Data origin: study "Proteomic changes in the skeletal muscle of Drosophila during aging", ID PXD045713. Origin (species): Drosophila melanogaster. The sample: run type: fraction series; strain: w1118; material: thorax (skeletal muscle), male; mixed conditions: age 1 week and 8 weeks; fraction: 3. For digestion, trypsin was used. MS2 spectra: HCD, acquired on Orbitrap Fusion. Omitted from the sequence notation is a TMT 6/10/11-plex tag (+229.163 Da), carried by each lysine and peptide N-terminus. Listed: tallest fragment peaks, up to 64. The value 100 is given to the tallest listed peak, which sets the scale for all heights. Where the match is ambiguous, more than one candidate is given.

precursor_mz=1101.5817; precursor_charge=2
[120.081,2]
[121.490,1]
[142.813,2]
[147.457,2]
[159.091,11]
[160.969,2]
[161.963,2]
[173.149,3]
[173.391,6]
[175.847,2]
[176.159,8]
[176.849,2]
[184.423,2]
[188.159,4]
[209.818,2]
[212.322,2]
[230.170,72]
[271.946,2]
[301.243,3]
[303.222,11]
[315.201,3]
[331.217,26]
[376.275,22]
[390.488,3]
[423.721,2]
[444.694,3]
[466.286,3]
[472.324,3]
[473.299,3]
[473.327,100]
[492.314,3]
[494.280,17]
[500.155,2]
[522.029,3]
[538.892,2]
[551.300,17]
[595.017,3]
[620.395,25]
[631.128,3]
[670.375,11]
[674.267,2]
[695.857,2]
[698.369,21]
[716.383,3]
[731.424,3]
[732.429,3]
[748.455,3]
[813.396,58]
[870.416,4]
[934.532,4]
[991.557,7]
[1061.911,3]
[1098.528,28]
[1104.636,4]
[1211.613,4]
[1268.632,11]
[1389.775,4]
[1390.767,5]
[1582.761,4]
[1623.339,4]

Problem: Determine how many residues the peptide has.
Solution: The peptide has 15 residues.

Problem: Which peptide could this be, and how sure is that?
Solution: TYGFDGLDLGWQFPK
Confidence: 99%
Next best: -

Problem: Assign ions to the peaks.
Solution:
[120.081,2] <immonium F>
[121.490,1] <?>
[142.813,2] <?>
[147.457,2] <?>
[159.091,11] <immonium W>
[160.969,2] <?>
[161.963,2] <?>
[173.149,3] <?>
[173.391,6] <?>
[175.847,2] <?>
[176.159,8] <?>
[176.849,2] <?>
[184.423,2] <?>
[188.159,4] <?>
[209.818,2] <?>
[212.322,2] <?>
[230.170,72] <tag ion>
[271.946,2] <?>
[301.243,3] <?>
[303.222,11] <a1>
[315.201,3] <?>
[331.217,26] <b1>
[376.275,22] <y1>
[390.488,3] <?>
[423.721,2] <?>
[444.694,3] <?>
[466.286,3] <a2>
[472.324,3] <?>
[473.299,3] <?>
[473.327,100] <y2>
[492.314,3] <?>
[494.280,17] <b2>
[500.155,2] <?>
[522.029,3] <?>
[538.892,2] <?>
[551.300,17] <b3>
[595.017,3] <?>
[620.395,25] <y3>
[631.128,3] <?>
[670.375,11] <a4>
[674.267,2] <?>
[695.857,2] <?>
[698.369,21] <b4>
[716.383,3] <?>
[731.424,3] <y4-NH3>
[732.429,3] <?>
[748.455,3] <y4>
[813.396,58] <b5>
[870.416,4] <b6>
[934.532,4] <y5>
[991.557,7] <y6>
[1061.911,3] <?>
[1098.528,28] <b8>
[1104.636,4] <y7>
[1211.613,4] <b9>
[1268.632,11] <b10>
[1389.775,4] <y10>
[1390.767,5] <y10 M+1>
[1582.761,4] <b12>
[1623.339,4] <?>

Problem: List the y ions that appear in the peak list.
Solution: y1, y2, y3, y4, y5, y6, y7 and y10.

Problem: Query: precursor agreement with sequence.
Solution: theoretical_mz=1101.5854; error=-3.4 ppm.